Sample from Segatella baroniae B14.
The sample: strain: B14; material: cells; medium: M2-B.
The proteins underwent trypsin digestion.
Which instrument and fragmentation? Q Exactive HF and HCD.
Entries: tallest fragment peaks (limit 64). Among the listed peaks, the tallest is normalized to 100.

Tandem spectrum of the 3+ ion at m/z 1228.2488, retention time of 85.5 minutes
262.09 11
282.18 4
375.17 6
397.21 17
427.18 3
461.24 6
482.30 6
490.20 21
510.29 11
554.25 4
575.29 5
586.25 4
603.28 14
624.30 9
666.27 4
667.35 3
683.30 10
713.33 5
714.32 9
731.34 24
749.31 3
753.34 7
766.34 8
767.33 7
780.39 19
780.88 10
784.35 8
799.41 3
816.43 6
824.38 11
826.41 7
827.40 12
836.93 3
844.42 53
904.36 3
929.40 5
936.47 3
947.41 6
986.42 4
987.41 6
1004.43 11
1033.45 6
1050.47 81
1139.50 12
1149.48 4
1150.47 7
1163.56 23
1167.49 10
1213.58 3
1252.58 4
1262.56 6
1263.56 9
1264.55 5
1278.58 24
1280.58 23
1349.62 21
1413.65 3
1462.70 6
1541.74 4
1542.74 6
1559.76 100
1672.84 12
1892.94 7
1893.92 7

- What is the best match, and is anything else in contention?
  NM[Oxidation]LDIQIPLDNNETYGYLPLADLPEAEYNAEK (confidence 0.99)

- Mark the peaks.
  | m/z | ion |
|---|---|
| 262.09 | b2 |
| 282.18 | internal PLA |
| 375.17 | b3 |
| 397.21 | internal PLAD |
| 427.18 | internal PEAE |
| 461.24 | y4 |
| 490.20 | b4 |
| 510.29 | internal PLADL |
| 554.25 | internal PLDNN |
| 575.29 | a5 |
| 586.25 | b5-NH3 |
| 603.28 | b5 |
| 624.30 | y5 |
| 683.30 | internal PLDNNE |
| 713.33 | b6-H2O |
| 714.32 | b6-NH3 |
| 731.34 | b6 |
| 753.34 | y6 |
| 816.43 | a7 |
| 824.38 | y7 |
| 826.41 | b7-H2O |
| 827.40 | b7-NH3 |
| 836.93 | y15++ |
| 844.42 | b7 |
| 1033.45 | y9-NH3 |
| 1050.47 | y9 |
| 1163.56 | y10 |
| 1278.58 | y11 |
| 1349.62 | y12 |
| 1462.70 | y13 |
| 1541.74 | y14-H2O |
| 1542.74 | y14-NH3 |
| 1559.76 | y14 |
| 1672.84 | y15 |
| 1892.94 | y17 |

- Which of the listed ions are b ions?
  b2, b3, b4, b5, b6 and b7.

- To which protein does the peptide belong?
  Uncharacterized protein (PBR_2624, D8DYX9), residues 68 to 99.